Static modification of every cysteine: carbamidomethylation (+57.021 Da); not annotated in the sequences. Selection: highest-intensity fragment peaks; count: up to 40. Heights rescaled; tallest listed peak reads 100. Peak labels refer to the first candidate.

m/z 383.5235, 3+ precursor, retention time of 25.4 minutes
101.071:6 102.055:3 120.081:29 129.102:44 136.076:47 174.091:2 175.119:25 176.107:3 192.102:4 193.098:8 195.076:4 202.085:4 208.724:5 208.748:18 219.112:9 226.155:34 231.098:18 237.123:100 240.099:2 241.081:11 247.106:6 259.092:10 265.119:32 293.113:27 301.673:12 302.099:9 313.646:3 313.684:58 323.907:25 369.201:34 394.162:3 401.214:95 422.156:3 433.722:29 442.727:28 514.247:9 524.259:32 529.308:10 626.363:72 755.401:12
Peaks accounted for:
* 175.119 = y1 +R
* 401.214 = y3 +PE
* 529.308 = y4 +K
* 626.363 = y5 +P
* 313.684 = y5++
* 755.401 = y6 +E
* 442.727 = y7++ +E
* 524.259 = y8++ +Y
* 265.119 = b2 +TY
* 394.162 = b3 +E
* 369.201 = y6-H2O++
* 433.722 = y7-H2O++
* 247.106 = b2-H2O
* 237.123 = a2
* 226.155 = internal PK
* 231.098 = internal EE-CO
* 241.081 = internal EE-H2O
* 259.092 = internal EE
* 293.113 = internal YE
* 422.156 = internal YEE
* 102.055 = immonium E
* 136.076 = immonium Y
Ranking: {"TYEEPKPER": "confident"}
Modified residues: none; Matched intensity: 78%; Protein: Chromosome partitioning protein (BSQ49_12305, A0A3Q8CAR7); Residues: 51-59; Residues whose order the peaks leave open: P7-E8

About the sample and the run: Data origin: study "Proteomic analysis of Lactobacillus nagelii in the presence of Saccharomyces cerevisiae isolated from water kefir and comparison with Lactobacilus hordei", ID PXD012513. Sample details: organism: Liquorilactobacillus hordei; strain: TMW 1.1822; material: whole culture cells; treatment: none (single culture); time: 10 hour; medium: water kefir medium. Digestion enzyme: trypsin. Fragmentation was carried out by HCD, with Q Exactive HF as the instrument.